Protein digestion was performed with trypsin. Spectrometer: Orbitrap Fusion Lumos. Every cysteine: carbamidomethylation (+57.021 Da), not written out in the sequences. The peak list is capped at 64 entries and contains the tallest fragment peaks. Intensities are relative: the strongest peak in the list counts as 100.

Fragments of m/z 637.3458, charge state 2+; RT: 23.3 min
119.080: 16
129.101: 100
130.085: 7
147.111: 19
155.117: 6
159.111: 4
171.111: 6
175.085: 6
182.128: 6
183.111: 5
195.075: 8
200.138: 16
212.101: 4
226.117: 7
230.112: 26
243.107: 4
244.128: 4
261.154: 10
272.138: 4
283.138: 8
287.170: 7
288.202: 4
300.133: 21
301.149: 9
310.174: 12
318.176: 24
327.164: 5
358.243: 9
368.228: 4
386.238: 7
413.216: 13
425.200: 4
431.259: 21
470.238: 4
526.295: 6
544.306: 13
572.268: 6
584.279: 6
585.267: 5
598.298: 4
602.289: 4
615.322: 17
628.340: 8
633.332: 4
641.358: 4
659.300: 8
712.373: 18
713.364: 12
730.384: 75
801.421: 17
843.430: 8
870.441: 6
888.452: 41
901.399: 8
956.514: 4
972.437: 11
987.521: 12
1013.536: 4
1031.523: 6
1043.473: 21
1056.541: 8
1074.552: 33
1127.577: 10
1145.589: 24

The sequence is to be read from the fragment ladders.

For precursor m/z 637.3458 and charge 2+: neutral mass 1272.677 Da.

y fragments, read from the C-terminus, starting with one water and one proton (19.018):
y1 147.111: +128.093 = K
y2 261.154: +114.043 = N
y3 318.176: +57.022 = G
y4 431.259: +113.083 = L/I
y(n) 633.332: +202.073 = a gap that fits A + M, or D + S (order open)
y(n) 730.384: +97.052 = P
y(n) 801.421: +71.037 = A
y(n) 888.452: +87.031 = S
y(n) 987.521: +99.069 = V
y(n) 1074.552: +87.031 = S
y(n) 1145.589: +71.037 = A
Delta (MH+ - last y): 128.10 = K

b ladder (N-terminus first), start = proton (1.007):
b2 200.138: +199.131 = a gap that fits A + K (order open)
b3 287.170: +87.032 = S
b4 386.238: +99.068 = V
b6 544.306: +158.068 = a gap that fits A + S, or G + T (order open)
b7 641.358: +97.052 = P
b(n) 843.430: +202.072 = a gap that fits A + M, or D + S (order open)
b(n) 956.514: +113.084 = L/I
b(n) 1013.536: +57.022 = G
b(n) 1127.577: +114.041 = N
Spacing between the final b ion and MH+ minus water: 128.10 = K

The steps fix KASVSAP<gap 202.072>LGNK, where a mass stands for residues that they leave open. Leu and Ile weigh the same, so both are written L.

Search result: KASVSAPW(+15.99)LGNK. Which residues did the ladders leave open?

Gap 202.072 -> W(+15.99) (202.074)
Its calculated mass is 1272.683 Da, and the precursor gives 1272.677.

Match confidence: good, 90%
Assignments: 129.101 = y1-H2O, 730.384 = y6, 888.452 = y8, 1074.552 = y10, 1145.589 = y11, 318.176 = y3, 300.133 = internal PW(+15.99), 431.259 = y4, 147.111 = y1, 801.421 = y7, 200.138 = b2, 544.306 = b6, 413.216 = b8-H2O 2+, 713.364 = y6-NH3, 987.521 = y9, 261.154 = y2, 1127.577 = b11, 301.149 = y3-NH3, 358.243 = a4, 628.340 = parent-H2O 2+, 843.430 = b8, 1056.541 = y10-H2O, 130.085 = y1-NH3, 287.170 = b3, 386.238 = b4, 182.128 = b2-H2O, 526.295 = b6-H2O, 870.441 = y8-H2O, 171.111 = internal LG, 584.279 = internal PW(+15.99)LGN, 183.111 = b2-NH3, 244.128 = y2-NH3, 272.138 = internal PW(+15.99)-CO, 1013.536 = b10, 641.358 = b7, 470.238 = internal PW(+15.99)LG, 368.228 = b4-H2O, 633.332 = y5, 956.514 = b9